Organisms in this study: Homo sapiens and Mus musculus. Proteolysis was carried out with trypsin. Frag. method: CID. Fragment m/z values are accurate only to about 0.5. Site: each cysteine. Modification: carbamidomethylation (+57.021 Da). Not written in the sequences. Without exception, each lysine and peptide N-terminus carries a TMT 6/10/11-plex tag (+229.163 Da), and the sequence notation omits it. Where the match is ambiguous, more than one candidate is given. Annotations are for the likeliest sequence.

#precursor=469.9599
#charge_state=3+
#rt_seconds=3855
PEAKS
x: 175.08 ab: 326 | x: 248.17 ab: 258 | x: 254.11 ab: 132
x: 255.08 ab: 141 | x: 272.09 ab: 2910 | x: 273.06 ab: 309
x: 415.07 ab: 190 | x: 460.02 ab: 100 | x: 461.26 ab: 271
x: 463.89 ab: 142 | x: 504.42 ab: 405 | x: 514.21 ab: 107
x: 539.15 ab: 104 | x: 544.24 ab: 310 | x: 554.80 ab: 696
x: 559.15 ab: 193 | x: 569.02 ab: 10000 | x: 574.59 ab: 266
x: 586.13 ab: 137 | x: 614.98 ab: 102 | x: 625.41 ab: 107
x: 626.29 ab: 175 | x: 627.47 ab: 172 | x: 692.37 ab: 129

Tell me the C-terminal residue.
Arginine, R.

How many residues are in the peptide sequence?
10 residues long.

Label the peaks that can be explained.
569.02 = b8²⁺, 272.09 = y2, 504.42 = b7²⁺, 175.08 = y1

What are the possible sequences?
{"VARPQILEPR": 0.99}

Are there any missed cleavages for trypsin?
None were missed.